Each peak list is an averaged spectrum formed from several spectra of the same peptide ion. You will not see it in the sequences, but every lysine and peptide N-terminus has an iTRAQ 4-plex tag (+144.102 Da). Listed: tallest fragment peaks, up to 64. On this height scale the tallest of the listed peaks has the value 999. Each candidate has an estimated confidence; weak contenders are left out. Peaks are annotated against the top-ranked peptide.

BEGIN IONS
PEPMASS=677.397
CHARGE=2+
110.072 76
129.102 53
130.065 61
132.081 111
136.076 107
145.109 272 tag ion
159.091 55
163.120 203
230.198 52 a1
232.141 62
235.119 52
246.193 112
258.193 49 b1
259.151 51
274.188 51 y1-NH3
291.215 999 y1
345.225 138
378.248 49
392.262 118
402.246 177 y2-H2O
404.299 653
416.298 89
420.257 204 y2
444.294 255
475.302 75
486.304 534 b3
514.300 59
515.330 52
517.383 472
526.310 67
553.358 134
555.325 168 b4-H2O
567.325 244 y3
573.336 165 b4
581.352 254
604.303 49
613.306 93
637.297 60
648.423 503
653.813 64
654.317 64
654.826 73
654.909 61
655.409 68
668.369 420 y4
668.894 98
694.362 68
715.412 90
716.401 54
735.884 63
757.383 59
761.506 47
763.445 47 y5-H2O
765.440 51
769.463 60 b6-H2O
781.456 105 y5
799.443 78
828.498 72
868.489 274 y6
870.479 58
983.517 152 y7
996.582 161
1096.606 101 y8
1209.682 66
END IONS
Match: IIDSITFEK
Assignment confidence: 0.99
Mods: only the fixed ones | Molecular formula: C57[13C]6H104N12[15N]2O18 | Calculated mass: 1352.7795 Da | Backbone bonds with an ion: 8 of 8

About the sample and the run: The material is from Plasmodium falciparum. Peptide fragmentation: HCD.